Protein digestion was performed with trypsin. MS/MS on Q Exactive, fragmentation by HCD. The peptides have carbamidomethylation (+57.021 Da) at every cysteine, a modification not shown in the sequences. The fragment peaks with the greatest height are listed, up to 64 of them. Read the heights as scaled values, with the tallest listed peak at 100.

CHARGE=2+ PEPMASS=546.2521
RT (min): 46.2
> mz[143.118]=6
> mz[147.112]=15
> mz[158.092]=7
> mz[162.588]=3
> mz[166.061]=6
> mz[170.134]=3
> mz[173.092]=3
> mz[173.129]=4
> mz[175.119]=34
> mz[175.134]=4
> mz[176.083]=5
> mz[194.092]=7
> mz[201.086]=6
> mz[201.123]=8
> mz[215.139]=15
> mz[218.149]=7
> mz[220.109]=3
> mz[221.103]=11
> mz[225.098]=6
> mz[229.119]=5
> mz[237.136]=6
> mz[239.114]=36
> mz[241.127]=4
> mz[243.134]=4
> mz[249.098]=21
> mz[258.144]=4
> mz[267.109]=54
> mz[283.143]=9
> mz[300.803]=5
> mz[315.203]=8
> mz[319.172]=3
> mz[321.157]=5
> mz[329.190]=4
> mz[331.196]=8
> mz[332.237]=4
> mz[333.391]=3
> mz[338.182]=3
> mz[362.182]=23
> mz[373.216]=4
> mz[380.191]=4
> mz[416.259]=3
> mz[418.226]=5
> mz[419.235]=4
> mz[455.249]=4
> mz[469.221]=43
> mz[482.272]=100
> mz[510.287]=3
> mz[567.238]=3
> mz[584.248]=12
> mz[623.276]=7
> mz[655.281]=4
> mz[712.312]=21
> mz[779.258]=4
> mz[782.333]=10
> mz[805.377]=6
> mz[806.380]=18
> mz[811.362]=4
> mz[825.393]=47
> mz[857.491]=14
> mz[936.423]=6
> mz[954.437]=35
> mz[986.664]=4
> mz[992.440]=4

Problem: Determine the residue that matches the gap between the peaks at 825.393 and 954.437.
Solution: Gap: 129.044 | Match: glutamate (E) | Residue mass: 129.043

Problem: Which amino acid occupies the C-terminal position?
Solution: Residue: arginine (R).

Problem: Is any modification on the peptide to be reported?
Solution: Yes; deamidation on N6.

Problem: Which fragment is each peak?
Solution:
| m/z | ion |
|---|---|
| 175.12 | y1 |
| 338.18 | y2 |
| 469.22 | y3 |
| 584.25 | y4 |
| 655.28 | y5 |
| 712.31 | y6 |
| 825.39 | y7 |
| 954.44 | y8 |
| 267.11 | b2 |
| 380.19 | b3 |
| 623.28 | b6 |
| 158.09 | y1-NH3 |
| 321.16 | y2-NH3 |
| 936.42 | y8-H2O |
| 249.10 | b2-H2O |
| 362.18 | b3-H2O |
| 239.11 | a2 |
| 215.14 | int EL-CO |
| 243.13 | int EL |

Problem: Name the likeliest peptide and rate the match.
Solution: HELGAN[+0.9840]MYR
Estimated probability: 99%

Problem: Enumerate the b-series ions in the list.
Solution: b2, b3 and b6.